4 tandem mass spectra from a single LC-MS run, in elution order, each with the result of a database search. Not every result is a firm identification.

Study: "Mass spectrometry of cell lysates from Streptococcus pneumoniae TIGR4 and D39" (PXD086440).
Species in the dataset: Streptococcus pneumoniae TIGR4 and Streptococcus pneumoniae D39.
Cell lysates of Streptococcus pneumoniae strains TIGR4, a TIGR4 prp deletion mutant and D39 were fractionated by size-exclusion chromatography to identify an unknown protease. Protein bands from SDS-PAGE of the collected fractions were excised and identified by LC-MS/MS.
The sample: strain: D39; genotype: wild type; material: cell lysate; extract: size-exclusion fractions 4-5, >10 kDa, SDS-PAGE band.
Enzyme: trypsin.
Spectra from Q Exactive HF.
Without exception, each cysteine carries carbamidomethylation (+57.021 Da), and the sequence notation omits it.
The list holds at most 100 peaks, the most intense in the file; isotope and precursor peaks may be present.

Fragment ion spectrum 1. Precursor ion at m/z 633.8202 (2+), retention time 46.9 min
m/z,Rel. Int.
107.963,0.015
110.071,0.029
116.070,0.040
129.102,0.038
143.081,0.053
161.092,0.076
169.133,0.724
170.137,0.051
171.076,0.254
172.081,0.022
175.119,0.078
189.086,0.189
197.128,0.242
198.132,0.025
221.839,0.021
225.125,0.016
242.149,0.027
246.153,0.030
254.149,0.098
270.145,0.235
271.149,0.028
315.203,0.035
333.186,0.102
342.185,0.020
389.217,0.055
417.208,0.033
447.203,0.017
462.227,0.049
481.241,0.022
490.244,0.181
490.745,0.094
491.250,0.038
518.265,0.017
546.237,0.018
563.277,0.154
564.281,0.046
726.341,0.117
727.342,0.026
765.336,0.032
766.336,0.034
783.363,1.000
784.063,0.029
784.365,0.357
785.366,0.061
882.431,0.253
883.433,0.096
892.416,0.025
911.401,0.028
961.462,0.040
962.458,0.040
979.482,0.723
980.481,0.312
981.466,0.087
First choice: STVPVGYTESAR (near certain, 99%)
Fragment matches:
175.12	y1
246.15	y2
333.19	y3
462.23	y4
563.28	y5
726.34	y6
783.36	y7
882.43	y8
979.48	y9
490.24	y9^2+
189.09	b2
766.34	y7-NH3
961.46	y9-H2O
481.24	y9-H2O^2+
171.08	b2-H2O
270.15	b3-H2O
161.09	a2
169.13	internal-VP-CO
197.13	internal-VP
254.15	internal-PVG
170.14	internal-VP-CO M+1
172.08	b2-H2O M+1
198.13	internal-VP M+1
271.15	b3-H2O M+1
490.75	y9^2+ M+1
491.25	y9^2+ M+2
564.28	y5 M+1
727.34	y6 M+1
784.37	y7 M+1
785.37	y7 M+2
883.43	y8 M+1
962.46	y9-H2O M+1
980.48	y9 M+1

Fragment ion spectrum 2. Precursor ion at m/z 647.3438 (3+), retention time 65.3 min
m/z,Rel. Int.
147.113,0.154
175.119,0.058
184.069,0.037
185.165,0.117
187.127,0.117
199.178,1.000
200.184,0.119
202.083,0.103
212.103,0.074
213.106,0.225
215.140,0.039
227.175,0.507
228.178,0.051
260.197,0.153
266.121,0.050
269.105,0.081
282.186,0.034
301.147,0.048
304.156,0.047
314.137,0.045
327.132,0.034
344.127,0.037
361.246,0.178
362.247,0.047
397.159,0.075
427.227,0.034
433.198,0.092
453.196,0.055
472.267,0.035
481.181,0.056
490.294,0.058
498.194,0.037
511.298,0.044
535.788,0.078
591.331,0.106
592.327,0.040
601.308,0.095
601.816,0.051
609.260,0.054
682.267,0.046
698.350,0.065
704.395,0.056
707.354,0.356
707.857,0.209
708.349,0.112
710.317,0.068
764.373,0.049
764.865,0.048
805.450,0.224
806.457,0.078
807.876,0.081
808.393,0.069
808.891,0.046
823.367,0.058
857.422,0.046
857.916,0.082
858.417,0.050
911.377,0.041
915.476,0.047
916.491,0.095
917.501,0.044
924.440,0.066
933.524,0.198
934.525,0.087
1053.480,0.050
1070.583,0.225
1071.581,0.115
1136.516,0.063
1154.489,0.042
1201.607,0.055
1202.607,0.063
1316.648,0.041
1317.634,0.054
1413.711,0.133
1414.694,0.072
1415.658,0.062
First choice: ILVSNPDMHQTLTETLK (near certain, 99%)
Fragment matches:
147.11	y1
260.20	y2
361.25	y3
490.29	y4
591.33	y5
805.45	y7
933.52	y8
1070.58	y9
535.79	y9^2+
1201.61	y10
601.31	y10^2+
1316.65	y11
1413.71	y12
707.35	y12^2+
764.37	y13^2+
807.88	y14^2+
857.42	y15^2+
227.18	b2
472.27	y4-H2O
916.49	y8-NH3
698.35	y12-H2O^2+
199.18	a2
184.07	internal-SN-H2O
202.08	internal-SN
212.10	internal-NP
215.14	internal-TL
269.11	internal-MH
301.15	internal-VSN
327.13	internal-NPD
344.13	internal-PDM
200.18	a2 M+1
228.18	b2 M+1
362.25	y3 M+1
707.86	y12^2+ M+1
806.46	y7 M+1
857.92	y15^2+ M+1
858.42	y15^2+ M+2
917.50	y8-NH3 M+1
934.53	y8 M+1
1071.58	y9 M+1
1202.61	y10 M+1

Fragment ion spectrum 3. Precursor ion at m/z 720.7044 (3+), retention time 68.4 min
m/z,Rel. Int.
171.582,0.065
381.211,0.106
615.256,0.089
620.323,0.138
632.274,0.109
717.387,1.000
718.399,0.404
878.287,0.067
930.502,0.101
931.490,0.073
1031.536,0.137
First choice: ANEM(ox)GIPSLTVTNVPGSTLSR (toss-up, 60%)
Fragment matches:
717.39	y7
930.50	y9
1031.54	y10
632.27	b6
615.26	b6-NH3

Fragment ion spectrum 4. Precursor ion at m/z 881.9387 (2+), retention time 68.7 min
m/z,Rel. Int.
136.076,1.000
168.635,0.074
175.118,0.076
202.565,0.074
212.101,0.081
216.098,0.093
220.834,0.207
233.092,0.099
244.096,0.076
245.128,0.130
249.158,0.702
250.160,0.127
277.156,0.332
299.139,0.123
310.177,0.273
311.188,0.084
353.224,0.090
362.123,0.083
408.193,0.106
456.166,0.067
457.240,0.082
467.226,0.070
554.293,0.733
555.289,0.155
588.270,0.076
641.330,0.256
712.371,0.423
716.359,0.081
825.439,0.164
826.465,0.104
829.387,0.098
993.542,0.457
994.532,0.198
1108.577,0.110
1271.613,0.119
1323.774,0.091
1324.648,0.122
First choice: IYYSENPAIASPFYK (near certain, 99%)
Fragment matches:
310.18	y2
457.24	y3
554.29	y4
641.33	y5
712.37	y6
825.44	y7
993.54	y9
277.16	b2
249.16	a2
212.10	internal-NP
245.13	internal-PF
408.19	internal-PFY
136.08	imm(Y)
250.16	a2 M+1